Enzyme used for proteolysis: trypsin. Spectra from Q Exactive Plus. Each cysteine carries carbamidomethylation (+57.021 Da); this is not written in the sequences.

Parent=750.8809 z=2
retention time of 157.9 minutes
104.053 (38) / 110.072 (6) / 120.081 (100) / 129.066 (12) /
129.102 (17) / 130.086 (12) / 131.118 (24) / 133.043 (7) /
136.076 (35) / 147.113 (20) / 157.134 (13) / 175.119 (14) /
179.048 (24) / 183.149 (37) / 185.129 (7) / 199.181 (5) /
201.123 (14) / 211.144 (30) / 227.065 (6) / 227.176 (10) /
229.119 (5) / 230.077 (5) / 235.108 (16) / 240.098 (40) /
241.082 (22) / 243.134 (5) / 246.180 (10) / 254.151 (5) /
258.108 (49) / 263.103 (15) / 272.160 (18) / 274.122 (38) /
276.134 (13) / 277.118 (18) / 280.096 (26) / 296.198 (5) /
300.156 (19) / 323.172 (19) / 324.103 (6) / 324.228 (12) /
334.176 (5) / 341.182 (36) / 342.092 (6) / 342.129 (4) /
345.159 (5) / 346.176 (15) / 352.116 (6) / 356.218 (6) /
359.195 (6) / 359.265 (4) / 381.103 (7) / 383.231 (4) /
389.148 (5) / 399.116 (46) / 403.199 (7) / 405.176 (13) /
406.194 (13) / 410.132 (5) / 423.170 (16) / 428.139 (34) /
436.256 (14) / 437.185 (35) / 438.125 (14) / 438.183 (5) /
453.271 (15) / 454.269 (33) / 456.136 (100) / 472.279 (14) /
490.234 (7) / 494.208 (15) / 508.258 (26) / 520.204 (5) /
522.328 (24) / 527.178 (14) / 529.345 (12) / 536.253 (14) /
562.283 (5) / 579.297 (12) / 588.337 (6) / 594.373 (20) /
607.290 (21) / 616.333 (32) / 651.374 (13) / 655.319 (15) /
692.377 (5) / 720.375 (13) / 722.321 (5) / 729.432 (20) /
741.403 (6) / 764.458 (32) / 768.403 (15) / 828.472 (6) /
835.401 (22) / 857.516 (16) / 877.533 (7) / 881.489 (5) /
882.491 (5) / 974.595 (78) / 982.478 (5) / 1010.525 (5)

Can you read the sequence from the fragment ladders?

Neutral mass 1499.747 Da (precursor m/z 750.8809, 2+).

In the y series, reading runs from the C-terminus and begins at water plus a proton (19.018):
y1 147.113: +128.095 = K
y2 246.180: +99.067 = V
y3 359.265: +113.085 = L/I
y4 522.328: +163.063 = Y
y5 651.374: +129.046 = E
y6 764.458: +113.084 = L/I
y7 877.533: +113.075 = L/I
y8 974.595: +97.062 = P
Remainder from the last y ion to MH+: 526.16 = a gap that this step does not resolve

Stepping through the b ions from the N-terminus, beginning from a proton (1.007):
b(n) 227.065: +226.058 = a gap that this step does not resolve
b(n) 342.092: +115.027 = D
b(n) 399.116: +57.024 = G
b(n) 456.136: +57.020 = G
b(n) 527.178: +71.042 = A

That gives [226.058]DGGAPLLEYLVK; these steps do not settle the rest. Leu and Ile weigh the same, so both are written L.

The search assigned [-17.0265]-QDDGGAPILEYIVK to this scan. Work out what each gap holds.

- [-17.0265]-QD: calculated 226.059, observed 226.058
Calculated mass 1499.751 Da; observed 1499.747 Da.

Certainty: 99%
Annotated peaks: 147.113 [y1], 246.180 [y2], 359.265 [y3], 522.328 [y4], 651.374 [y5], 764.458 [y6], 877.533 [y7], 974.595 [y8], 227.065 [b2], 342.092 [b3], 399.116 [b4], 456.136 [b5], 527.178 [b6], 129.102 [y1-H2O], 130.086 [y1-NH3], 381.103 [b4-H2O], 438.125 [b5-H2O], 428.139 [a5], 230.077 [int DGG], 324.228 [int PIL], 356.218 [int ILE], 453.271 [int PILE], 616.333 [int PILEY], 136.076 [immonium Y]